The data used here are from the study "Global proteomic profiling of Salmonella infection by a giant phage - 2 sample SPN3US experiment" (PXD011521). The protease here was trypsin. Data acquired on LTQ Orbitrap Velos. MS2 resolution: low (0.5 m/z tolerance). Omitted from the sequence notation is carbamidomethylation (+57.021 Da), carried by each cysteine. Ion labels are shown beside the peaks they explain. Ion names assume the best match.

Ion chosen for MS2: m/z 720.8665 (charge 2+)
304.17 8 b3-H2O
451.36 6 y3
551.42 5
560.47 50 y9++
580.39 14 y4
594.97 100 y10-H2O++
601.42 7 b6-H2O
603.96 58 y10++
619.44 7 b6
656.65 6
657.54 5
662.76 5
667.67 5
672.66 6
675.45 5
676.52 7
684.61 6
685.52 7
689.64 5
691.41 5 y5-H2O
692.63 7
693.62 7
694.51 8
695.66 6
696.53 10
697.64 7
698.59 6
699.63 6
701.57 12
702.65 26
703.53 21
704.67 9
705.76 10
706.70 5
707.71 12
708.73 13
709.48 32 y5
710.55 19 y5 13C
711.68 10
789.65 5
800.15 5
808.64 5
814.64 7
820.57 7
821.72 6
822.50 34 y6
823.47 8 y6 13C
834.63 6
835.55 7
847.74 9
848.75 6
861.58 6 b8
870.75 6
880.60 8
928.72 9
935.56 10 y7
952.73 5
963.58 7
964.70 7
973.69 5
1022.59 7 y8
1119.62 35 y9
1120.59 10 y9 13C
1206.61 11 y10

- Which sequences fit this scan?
  FSSPSLLEEYLR (confident, 99%)

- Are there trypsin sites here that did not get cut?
  None were missed.

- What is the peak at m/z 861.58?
  For m/z 861.58, the assignment is b8: the first 8 residues (FSSPSLLE), charge 1+.

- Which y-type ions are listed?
  y3, y4, y5, y6, y7, y8, y9 and y10.

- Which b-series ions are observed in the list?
  b6 and b8.